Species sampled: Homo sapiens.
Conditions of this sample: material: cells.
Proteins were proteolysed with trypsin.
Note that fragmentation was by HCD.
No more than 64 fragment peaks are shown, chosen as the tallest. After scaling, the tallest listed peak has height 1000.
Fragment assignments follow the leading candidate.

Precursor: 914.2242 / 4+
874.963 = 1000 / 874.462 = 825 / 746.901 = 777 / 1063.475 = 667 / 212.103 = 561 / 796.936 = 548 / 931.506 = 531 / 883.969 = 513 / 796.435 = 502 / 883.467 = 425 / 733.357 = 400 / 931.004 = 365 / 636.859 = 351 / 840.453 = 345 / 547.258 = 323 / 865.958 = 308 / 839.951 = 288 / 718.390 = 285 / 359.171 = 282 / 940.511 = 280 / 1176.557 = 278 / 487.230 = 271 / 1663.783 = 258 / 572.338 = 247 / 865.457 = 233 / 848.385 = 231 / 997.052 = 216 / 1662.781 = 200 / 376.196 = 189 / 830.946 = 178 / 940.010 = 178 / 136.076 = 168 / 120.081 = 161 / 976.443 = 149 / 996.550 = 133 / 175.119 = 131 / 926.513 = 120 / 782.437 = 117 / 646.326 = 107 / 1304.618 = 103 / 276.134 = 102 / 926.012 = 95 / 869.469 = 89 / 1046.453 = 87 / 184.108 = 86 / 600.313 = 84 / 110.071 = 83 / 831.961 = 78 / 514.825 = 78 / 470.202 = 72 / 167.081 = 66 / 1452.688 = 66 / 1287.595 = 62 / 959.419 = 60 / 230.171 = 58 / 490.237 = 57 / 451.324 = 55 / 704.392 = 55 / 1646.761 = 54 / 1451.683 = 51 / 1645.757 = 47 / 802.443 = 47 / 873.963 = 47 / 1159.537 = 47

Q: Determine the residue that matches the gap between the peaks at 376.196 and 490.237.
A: The two peaks differ by 114.041; this matches asparagine (N), residue mass 114.043.

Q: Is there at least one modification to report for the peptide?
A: Yes, modified as follows: a TMTpro tag on the N-terminus and a TMTpro tag on K1.

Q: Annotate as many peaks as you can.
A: 175.12 y1, 376.20 y3, 490.24 y4, 547.26 y5, 646.33 y6, 733.36 y7, 848.39 y8, 976.44 y9, 1063.48 y10, 1176.56 y11, 1304.62 y12, 1451.68 y13, 1662.78 y15, 514.83 b3²⁺, 572.34 b4²⁺, 636.86 b5²⁺, 718.39 b6²⁺, 746.90 b7²⁺, 796.44 b8²⁺, 839.95 b9²⁺, 883.47 b10²⁺, 940.01 b11²⁺, 996.55 b12²⁺, 359.17 y3-NH3, 959.42 y9-NH3, 1046.45 y10-NH3, 1159.54 y11-NH3, 1287.60 y12-NH3, 1645.76 y15-NH3, 830.95 b9-H2O²⁺, 874.46 b10-H2O²⁺, 931.00 b11-H2O²⁺, 184.11 PN-CO internal, 212.10 PN internal, 276.13 FQ internal, 487.23 PNFQ internal, 600.31 PNFQI internal, 120.08 imm(F), 136.08 imm(Y), 796.94 b8²⁺ isotope, 840.45 b9²⁺ isotope, 874.96 b10-H2O²⁺ isotope, 883.97 b10²⁺ isotope, 931.51 b11-H2O²⁺ isotope, 940.51 b11²⁺ isotope, 997.05 b12²⁺ isotope, 1452.69 y13 isotope, 1646.76 y15-NH3 isotope, 1663.78 y15 isotope

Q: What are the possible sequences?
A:
  [TMTpro]-K[TMTpro]YQDEYGVSSIIPNFQISQDSVGNSNR | 0.99